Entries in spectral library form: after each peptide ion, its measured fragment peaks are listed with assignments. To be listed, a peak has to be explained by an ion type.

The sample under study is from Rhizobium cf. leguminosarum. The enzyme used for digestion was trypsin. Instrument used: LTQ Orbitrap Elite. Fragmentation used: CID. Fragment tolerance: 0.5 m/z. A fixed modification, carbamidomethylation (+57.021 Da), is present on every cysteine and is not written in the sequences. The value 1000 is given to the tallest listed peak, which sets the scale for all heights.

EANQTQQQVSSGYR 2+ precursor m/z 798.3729
> 569.19 1000 [y5+]
> 924.44 371 [y8+]
> 1009.39 322 [b9-H2O+]
> 668.21 308 [y6+]
> 1153.55 297 [y10+]
> 1052.53 291 [y9+]
> 482.17 239 [y4+]
> 1027.52 216 [b9+]
> 570.19 180 [y5+ 13C]
> 1154.54 161 [y10+ 13C]
> 779.33 151 [y7-NH3+]
> 925.31 146 [y8+ 13C]
> 698.34 138 [y12++]
> 1053.53 124 [y9+ 13C]
> 395.02 123 [y3+]
> 778.33 112 [y7-H2O+]
> 911.30 97 [b8-NH3+]
> 654.20 91 [b6-H2O+]
> 1028.52 89 [b9+ 13C]
> 910.38 84 [b8-H2O+]
> 425.03 83 [b4-H2O+]
> 1114.49 59 [b10+]
> 669.27 59 [y6+ 13C]
> 641.38 54 [y11++]
> 1421.69 51 [b13+]
> 689.26 50 [y12-H2O++]
> 907.44 50 [y8-NH3+]
> 672.21 48 [b6+]
> 1096.51 47 [b10-H2O+]
> 1281.72 46 [y11+]
> 483.15 42 [y4+ 13C]
> 928.35 41 [b8+]
> 1136.47 40 [y10-NH3+]
> 1035.46 35 [y9-NH3+]
> 443.08 35 [b4+]
> 1404.62 33 [b13-NH3+]
> 1403.58 33 [b13-H2O+]
> 544.17 33 [b5+]
Probability: 0.99